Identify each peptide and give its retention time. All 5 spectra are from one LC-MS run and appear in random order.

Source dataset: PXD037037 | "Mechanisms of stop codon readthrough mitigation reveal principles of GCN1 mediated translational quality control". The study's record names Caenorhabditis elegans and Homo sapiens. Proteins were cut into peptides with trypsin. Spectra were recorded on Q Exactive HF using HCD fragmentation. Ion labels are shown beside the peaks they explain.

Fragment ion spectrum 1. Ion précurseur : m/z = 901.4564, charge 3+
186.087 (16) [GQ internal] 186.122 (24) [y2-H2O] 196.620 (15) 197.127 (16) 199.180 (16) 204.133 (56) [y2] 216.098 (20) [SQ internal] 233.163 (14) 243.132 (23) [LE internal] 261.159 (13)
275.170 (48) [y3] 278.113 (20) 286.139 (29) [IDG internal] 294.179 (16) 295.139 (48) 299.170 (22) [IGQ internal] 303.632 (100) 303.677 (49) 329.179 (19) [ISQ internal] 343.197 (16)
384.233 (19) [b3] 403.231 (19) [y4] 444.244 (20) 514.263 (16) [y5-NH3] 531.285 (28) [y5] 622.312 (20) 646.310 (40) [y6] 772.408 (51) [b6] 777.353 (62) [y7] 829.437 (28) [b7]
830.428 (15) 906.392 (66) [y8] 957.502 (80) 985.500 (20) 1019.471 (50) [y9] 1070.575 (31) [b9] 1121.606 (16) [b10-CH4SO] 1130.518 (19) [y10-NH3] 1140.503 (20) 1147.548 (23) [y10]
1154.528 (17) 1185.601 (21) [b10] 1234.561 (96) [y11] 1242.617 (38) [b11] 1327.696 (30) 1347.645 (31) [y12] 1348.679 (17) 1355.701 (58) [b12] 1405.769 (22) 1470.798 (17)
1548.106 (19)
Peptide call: RVQQM[Oxidation]IGQIDGLISQLEMDQQAGK, probability 99%
RT: 100.2 min

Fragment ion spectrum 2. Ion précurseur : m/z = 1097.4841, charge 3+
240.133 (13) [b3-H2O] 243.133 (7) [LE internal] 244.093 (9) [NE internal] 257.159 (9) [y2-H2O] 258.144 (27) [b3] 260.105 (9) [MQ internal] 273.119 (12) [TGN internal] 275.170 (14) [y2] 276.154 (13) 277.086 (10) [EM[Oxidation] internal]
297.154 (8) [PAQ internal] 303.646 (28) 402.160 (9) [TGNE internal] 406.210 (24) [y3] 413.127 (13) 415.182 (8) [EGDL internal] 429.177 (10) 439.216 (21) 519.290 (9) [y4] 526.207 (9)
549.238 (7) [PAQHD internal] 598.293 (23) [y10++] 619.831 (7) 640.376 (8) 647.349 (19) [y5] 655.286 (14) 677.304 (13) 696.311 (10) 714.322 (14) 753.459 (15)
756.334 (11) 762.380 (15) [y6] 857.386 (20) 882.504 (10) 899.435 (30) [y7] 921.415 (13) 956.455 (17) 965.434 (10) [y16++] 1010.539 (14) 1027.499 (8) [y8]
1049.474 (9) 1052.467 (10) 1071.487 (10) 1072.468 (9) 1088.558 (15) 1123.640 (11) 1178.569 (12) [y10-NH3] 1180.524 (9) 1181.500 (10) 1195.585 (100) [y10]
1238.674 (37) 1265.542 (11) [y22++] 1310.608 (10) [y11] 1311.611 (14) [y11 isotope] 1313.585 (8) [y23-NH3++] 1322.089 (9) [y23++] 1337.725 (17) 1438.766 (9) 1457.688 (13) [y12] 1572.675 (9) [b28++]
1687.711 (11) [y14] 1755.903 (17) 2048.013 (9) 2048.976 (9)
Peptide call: VTGNEM[Oxidation]LGLEEGDLEDDFDPAQHDQLMQK, probability 99%
RT: 90.7 min

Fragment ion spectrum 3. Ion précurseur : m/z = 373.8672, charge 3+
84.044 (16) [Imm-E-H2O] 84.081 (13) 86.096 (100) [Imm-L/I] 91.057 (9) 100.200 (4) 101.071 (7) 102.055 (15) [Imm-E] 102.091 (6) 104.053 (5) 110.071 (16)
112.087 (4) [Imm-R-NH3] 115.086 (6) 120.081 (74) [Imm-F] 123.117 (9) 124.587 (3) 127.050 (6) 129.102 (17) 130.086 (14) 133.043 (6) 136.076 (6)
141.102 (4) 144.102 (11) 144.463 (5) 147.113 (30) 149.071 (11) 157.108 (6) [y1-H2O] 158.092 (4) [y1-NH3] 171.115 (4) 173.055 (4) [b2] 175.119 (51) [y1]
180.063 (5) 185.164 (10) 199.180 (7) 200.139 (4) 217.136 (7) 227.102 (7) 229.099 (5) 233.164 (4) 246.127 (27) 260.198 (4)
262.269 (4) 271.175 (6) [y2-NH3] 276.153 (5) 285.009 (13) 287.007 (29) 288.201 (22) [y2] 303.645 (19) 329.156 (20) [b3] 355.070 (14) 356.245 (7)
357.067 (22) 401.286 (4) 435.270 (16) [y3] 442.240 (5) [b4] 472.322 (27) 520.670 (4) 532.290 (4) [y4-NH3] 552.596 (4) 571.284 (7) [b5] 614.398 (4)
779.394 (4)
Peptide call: GDRLENFLR, probability 99%
RT: 52.3 min

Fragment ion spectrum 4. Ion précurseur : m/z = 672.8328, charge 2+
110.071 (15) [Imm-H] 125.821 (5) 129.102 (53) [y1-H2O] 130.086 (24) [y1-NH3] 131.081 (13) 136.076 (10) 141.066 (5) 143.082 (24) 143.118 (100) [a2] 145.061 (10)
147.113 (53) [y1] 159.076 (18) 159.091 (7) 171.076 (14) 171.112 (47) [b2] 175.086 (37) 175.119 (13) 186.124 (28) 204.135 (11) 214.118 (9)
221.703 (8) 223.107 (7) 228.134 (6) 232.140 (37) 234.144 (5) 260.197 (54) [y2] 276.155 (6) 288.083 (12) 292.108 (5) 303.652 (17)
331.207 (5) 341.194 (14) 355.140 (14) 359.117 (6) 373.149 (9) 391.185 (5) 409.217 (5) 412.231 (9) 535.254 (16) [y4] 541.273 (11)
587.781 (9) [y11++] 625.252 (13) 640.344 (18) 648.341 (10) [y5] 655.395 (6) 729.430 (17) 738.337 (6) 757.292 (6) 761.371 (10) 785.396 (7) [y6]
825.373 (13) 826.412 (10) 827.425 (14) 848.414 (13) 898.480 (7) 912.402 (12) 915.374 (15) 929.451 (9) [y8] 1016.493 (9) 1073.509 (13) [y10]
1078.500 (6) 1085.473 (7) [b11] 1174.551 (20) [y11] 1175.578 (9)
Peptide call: AVTGSGSHLC[Carbamidomethyl]DLK, probability 99%
RT: 28.4 min

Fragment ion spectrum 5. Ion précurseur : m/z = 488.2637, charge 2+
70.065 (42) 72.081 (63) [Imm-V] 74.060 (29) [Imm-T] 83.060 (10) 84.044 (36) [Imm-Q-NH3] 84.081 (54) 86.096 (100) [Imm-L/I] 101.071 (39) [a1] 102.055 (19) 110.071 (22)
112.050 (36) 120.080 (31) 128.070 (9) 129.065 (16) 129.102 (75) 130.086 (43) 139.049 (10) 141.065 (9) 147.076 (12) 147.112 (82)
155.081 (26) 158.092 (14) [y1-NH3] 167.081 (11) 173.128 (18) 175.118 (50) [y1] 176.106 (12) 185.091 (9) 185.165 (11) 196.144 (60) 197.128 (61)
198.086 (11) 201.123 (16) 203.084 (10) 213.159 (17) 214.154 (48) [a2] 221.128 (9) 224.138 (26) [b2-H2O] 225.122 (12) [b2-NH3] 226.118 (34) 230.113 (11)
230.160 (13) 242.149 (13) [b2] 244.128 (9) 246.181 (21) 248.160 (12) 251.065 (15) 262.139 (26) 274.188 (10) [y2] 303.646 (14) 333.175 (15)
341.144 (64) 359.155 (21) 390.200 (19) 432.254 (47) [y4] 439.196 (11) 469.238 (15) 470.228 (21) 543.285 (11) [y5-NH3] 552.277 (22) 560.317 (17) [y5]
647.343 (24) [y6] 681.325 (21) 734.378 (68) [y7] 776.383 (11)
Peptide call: QLSSQGTVR, probability 99%
RT: 13.9 min